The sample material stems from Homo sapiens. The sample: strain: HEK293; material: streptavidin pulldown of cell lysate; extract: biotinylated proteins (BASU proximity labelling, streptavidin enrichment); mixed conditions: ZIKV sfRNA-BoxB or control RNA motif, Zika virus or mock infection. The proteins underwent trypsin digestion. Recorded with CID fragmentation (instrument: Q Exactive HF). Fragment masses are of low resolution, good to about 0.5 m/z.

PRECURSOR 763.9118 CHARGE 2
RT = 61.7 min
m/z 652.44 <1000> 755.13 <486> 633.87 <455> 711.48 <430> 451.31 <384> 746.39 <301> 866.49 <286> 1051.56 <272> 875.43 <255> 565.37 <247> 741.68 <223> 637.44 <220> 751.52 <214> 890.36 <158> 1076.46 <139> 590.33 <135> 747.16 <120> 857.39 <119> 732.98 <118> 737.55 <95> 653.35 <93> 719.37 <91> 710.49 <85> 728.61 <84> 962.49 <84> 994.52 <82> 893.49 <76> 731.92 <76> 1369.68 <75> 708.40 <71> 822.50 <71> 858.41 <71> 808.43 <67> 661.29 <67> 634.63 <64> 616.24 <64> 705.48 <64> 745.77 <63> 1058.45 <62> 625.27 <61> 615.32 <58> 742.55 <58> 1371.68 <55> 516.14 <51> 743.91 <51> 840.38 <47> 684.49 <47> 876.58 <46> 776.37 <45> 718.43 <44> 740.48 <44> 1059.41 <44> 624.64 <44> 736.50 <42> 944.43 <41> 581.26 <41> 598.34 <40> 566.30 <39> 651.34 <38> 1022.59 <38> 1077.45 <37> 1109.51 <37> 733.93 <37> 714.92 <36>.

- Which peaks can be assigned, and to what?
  {"451.31": "y1", "565.37": "y2", "652.44": "y3", "751.52": "y4", "866.49": "y5", "994.52": "y6", "1051.56": "y7", "590.33": "y8^2", "633.87": "y9^2", "661.29": "b6", "776.37": "b7", "875.43": "b8", "962.49": "b9", "1076.46": "b10", "857.39": "b8-H2O", "944.43": "b9-H2O", "1058.45": "b10-H2O", "755.13": "prec-H2O^2", "566.30": "y2 M+1", "653.35": "y3 M+1", "876.58": "b8 M+1", "1077.45": "b10 M+1"}

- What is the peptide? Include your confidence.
  LFSQGQDVSNK[TMTpro], probability 99%

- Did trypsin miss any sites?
  It has none.

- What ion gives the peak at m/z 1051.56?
  Ion: y7. m/z: 1051.56. Corresponds to the last 7 residues (GQDVSNK), charge 1+.

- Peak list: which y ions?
  y1, y2, y3, y4, y5, y6, y7, y8 and y9.

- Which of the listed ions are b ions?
  b6, b7, b8, b9 and b10.